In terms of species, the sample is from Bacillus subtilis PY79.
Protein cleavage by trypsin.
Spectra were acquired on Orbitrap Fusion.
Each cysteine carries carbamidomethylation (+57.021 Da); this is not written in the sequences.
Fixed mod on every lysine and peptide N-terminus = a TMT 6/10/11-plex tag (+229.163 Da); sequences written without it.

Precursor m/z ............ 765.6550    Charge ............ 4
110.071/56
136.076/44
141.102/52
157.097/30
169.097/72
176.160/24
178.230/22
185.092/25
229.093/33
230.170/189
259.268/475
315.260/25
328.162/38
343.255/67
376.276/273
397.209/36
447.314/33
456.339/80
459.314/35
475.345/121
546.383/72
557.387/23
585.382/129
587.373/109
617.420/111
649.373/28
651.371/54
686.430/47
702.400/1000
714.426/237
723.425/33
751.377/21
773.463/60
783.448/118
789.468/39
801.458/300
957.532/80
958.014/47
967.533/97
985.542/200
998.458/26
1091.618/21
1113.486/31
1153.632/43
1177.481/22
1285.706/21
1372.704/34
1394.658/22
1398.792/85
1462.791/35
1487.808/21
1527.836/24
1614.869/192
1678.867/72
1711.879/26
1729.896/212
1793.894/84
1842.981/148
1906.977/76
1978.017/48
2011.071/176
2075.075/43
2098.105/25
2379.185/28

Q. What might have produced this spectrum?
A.
- LLEESPSPALDSEIREQM(ox)GDAAVK, 99%

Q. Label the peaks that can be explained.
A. y1 at 376.276, y2 at 475.345, y3 at 546.383, y4 at 617.420, y6 at 789.468, y11 at 1462.791, y13 at 1678.867, y14 at 1793.894, y15 at 1906.977, y16 at 1978.017, y17 at 2075.075, b1 at 343.255, b2 at 456.339, b3 at 585.382, b4 at 714.426, b5 at 801.458, b7 at 985.542, b9 at 1153.632, y10-64 at 1285.706, y11-64 at 1398.792, y12-64 at 1527.836, y13-64 at 1614.869, y14-64 at 1729.896, y15-64 at 1842.981, y17-64 at 2011.071, y18-64 at 2098.105, b5-18 at 783.448, b7-18 at 967.533, b20-64 at 2379.185, a1 at 315.260, a3 at 557.387, a4 at 686.430, a5 at 773.463, internal-PALD at 397.209, tag ion at 230.170

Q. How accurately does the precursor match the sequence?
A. Expected m/z 765.6547; deviation +0.3 ppm.

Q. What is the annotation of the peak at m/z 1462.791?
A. The m/z 1462.791 peak is y11, meaning the last 11 residues (IREQMGDAAVK), charge 1+.

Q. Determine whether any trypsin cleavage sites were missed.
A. The count is 1, after R15.

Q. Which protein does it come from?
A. Biotin carboxylase 1 (accC1, P49787), residues 238 to 261.